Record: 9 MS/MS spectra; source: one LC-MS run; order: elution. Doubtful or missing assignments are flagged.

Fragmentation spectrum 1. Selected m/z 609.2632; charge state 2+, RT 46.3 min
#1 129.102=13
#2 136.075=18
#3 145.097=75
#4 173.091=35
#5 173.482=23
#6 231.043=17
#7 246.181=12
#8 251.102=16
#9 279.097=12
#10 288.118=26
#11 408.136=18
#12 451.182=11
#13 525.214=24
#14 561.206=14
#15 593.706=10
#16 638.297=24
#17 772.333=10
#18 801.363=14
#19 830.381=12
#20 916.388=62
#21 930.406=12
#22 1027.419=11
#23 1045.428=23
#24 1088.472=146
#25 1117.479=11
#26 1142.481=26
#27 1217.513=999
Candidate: unknown

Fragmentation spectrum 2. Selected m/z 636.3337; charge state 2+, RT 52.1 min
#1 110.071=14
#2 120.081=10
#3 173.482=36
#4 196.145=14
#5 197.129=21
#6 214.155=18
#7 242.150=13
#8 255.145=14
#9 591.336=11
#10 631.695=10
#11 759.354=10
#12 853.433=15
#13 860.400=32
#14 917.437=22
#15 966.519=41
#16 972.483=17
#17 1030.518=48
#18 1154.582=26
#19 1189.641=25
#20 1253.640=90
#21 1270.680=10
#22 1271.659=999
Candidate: QLLFDRPM(+15.99)HV
Match confidence: 90%
Elemental formula: C57H90N16O15S | Error: +2.8 ppm | Organism: Homo sapiens
Labelled peaks: 255.145 y2, 917.437 y7, 1030.518 y8, 242.150 b2, 1154.582 b9, 591.336 y5-CH4SO, 853.433 y7-CH4SO, 966.519 y8-CH4SO, 214.155 a2, 1271.659 precursor, 110.071 imm. H, 120.081 imm. F

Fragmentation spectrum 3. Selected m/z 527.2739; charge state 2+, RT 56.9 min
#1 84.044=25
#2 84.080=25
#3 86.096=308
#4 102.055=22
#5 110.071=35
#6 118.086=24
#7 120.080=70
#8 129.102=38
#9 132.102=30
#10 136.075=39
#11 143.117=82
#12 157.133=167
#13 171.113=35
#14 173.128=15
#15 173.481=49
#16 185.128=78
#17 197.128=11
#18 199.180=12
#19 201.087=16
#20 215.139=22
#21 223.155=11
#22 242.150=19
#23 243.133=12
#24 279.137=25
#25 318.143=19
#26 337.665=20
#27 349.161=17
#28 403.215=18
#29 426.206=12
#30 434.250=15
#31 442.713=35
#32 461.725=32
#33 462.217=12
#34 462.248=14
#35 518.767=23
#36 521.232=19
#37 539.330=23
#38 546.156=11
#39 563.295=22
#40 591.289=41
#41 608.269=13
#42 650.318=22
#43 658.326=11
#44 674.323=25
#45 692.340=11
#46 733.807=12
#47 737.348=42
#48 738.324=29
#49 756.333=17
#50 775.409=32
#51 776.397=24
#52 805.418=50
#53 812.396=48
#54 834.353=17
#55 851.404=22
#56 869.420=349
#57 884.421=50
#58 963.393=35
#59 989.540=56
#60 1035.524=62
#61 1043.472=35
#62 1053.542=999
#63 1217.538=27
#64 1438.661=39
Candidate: ALGPGHLEM(+15.99)L
Match confidence: 85%
Elemental formula: C46H76N12O14S | Error: +0.7 ppm | Organism: Homo sapiens
Labelled peaks: 132.102 y1, 279.137 y2, 658.326 y5, 812.396 y7, 869.420 y8, 185.128 b2, 242.150 b3, 775.409 b8, 461.725 b9^2, 215.139 y2-CH4SO, 805.418 y8-CH4SO, 851.404 y8-H2O, 426.206 y8-H2O^2, 157.133 a2, 1053.542 precursor, 349.161 int GPGH, 84.044 imm. E-H2O, 86.096 imm. L/I, 102.055 imm. E, 110.071 imm. H

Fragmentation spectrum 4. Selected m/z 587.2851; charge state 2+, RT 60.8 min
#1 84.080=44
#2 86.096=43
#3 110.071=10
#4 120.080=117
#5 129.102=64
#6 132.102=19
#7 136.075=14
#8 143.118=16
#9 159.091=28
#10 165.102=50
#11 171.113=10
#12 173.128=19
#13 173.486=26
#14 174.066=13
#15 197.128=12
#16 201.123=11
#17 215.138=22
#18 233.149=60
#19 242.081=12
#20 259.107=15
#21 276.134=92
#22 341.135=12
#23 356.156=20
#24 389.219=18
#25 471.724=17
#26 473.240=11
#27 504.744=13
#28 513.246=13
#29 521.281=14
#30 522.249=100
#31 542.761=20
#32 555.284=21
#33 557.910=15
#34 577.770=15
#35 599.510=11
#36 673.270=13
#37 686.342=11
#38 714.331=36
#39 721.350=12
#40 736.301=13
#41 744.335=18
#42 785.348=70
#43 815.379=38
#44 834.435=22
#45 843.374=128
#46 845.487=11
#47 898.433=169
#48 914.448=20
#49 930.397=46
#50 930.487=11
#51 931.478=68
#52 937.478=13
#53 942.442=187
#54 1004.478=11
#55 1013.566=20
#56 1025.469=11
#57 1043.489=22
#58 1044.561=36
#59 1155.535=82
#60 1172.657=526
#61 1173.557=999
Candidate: FQLGKEFSM(+15.99)A
Match confidence: 80%
Labelled peaks: 785.348 y7, 898.433 y8, 276.134 b2, 389.219 b3, 937.478 b8, 542.761 b9^2, 356.156 y6-NH3^2, 721.350 y7-CH4SO, 834.435 y8-CH4SO, 504.744 y9-H2O^2, 259.107 b2-NH3, 555.284 precursor-CH4SO^2, 1173.557 precursor, 84.080 imm. K-NH3, 86.096 imm. L/I, 120.080 imm. F

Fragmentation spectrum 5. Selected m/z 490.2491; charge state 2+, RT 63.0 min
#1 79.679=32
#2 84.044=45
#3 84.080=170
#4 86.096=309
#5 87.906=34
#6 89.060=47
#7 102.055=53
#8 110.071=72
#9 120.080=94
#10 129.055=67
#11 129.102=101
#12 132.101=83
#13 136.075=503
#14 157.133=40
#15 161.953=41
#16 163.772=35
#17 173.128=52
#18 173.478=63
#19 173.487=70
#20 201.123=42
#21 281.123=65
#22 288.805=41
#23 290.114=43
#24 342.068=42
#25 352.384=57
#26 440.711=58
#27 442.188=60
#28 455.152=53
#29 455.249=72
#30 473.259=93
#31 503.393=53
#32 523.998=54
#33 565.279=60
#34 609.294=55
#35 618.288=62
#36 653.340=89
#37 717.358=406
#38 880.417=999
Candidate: no peptide assigned

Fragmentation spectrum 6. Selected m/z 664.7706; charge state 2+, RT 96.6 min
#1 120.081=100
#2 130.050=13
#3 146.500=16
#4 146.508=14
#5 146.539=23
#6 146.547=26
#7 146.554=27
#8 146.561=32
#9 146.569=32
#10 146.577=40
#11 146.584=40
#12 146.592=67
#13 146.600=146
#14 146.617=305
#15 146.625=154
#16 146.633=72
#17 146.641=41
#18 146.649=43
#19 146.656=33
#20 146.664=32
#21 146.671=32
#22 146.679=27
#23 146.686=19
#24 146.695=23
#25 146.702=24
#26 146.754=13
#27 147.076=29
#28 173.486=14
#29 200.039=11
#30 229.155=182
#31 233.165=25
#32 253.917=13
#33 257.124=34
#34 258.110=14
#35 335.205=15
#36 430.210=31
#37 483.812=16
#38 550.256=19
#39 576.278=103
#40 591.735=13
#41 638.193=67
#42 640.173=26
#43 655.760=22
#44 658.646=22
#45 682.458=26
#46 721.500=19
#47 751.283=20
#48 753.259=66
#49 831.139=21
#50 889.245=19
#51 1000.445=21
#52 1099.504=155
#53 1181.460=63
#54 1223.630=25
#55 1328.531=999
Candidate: no reliable match

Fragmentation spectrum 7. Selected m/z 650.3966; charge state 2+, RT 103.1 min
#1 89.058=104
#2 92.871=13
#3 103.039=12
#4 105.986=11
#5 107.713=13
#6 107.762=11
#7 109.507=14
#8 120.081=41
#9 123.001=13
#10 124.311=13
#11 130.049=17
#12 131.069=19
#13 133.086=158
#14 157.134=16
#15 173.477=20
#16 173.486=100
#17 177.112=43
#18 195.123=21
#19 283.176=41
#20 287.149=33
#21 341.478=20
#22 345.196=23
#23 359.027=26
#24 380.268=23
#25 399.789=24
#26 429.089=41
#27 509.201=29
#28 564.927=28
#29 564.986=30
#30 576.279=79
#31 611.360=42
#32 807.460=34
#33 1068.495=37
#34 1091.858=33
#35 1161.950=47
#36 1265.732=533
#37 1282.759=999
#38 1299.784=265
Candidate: no peptide assigned

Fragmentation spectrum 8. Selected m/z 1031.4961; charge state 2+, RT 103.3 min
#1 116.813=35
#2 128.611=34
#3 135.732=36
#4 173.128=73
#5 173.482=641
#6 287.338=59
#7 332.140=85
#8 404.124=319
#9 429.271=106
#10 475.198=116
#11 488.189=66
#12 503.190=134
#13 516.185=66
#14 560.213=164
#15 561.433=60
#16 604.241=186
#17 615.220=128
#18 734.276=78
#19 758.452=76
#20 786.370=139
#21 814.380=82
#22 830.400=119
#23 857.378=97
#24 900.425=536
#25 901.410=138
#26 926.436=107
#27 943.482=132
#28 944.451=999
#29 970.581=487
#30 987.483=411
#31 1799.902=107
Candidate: no reliable match

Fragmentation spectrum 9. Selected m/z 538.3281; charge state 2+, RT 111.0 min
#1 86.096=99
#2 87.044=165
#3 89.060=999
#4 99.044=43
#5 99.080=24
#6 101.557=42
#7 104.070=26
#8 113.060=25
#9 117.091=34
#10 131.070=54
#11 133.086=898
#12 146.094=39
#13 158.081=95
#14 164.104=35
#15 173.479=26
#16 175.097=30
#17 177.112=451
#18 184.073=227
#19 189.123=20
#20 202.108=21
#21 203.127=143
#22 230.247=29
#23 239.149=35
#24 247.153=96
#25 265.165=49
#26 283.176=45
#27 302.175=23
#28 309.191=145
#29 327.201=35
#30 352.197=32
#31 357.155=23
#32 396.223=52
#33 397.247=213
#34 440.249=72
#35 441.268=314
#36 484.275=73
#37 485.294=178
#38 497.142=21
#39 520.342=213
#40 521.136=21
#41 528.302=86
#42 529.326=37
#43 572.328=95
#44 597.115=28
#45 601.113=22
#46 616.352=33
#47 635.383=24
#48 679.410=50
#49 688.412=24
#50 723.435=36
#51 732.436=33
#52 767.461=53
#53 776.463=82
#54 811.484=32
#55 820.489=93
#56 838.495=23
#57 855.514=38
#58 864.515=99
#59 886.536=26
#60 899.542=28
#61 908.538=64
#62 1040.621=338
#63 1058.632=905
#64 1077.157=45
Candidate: not identified

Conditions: organism=Homo sapiens. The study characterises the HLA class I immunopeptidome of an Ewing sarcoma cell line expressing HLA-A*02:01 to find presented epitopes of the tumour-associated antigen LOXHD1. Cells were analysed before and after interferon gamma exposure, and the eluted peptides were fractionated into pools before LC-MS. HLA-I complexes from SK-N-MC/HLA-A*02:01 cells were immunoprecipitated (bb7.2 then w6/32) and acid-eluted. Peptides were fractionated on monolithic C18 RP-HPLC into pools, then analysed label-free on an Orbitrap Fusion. Experimental condition: run type: fraction series; strain: SK-N-MC expressing HLA-A*02:01; material: cells; health: Ewing sarcoma; treatment: untreated; extract: HLA class I peptides (bb7.2 immunoprecipitation); fraction: 5. Peptides analyzed as is, no protease digest. Data were collected on Orbitrap Fusion.